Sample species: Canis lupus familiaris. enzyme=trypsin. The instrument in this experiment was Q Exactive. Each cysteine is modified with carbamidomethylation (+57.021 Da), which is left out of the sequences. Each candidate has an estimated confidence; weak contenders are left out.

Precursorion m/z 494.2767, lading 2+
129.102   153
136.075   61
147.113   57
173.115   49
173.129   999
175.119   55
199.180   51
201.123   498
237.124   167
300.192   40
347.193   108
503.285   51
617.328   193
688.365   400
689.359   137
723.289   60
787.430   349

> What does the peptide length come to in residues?
The peptide has 10 residues.

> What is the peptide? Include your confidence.
SLVANGVAEK
Est. probability: 0.99

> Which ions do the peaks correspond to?
129.102 -> y1-H2O; 147.113 -> y1; 173.129 -> a2; 201.123 -> b2; 300.192 -> b3; 347.193 -> y3; 503.285 -> y5; 617.328 -> y6; 688.365 -> y7; 787.430 -> y8